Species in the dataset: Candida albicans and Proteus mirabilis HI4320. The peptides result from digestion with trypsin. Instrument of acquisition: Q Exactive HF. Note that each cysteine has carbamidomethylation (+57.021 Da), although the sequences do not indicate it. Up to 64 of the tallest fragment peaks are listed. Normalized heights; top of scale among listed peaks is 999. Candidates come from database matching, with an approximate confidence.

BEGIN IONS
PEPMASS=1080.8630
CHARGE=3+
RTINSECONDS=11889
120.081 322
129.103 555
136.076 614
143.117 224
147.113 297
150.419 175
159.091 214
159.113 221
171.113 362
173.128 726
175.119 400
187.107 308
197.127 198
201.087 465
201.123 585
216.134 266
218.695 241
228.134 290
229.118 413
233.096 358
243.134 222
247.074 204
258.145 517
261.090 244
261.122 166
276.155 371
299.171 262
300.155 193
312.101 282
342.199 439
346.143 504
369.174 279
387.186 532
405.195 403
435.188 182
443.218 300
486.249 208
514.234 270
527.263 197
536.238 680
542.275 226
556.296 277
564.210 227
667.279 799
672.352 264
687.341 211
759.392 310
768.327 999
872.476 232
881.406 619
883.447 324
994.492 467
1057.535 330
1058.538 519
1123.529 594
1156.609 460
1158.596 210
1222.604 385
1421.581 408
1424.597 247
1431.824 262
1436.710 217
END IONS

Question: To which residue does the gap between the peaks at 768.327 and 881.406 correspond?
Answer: The gap is 113.079, which matches leucine or isoleucine (L/I), residue mass 113.084.

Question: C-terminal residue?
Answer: It is lysine (K).

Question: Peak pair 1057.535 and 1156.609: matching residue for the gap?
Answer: Gap: 99.074 | Match: valine (V) | Residue mass: 99.068

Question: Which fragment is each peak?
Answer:
- y1-H2O, 129.103
- AV-CO internal, 143.117
- y1, 147.113
- SV-CO internal, 159.113
- AV internal, 171.113
- a2, 173.128
- SV internal, 187.107
- AE internal, 201.087
- b2, 201.123
- SK internal, 216.134
- LN internal, 228.134
- DI internal, 229.118
- TM internal, 233.096
- EL internal, 243.134
- MD internal, 247.074
- y2-H2O, 258.145
- EM internal, 261.090
- y2, 276.155
- LNA internal, 299.171
- VAE internal, 300.155
- DIL internal, 342.199
- VMD internal, 346.143
- y3-H2O, 387.186
- y3, 405.195
- y4, 536.238
- y5, 667.279
- b7, 759.392
- y6, 768.327
- b8, 872.476
- y7, 881.406
- y8, 994.492
- b10, 1057.535
- y9, 1123.529
- b11, 1156.609
- y10, 1222.604
- y12, 1436.710

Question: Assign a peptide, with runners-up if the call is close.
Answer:
- SISKDDILNAVAEMSVMDVVELITMMEEK (0.99)

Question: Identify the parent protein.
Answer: Large ribosomal subunit protein bL12 (rplL, B4EYV0, Proteus mirabilis), residues 2 to 30.

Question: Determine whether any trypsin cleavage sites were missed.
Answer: Number missed: 1, directly after K4.

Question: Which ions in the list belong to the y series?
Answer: y1, y2, y3, y4, y5, y6, y7, y8, y9, y10 and y12.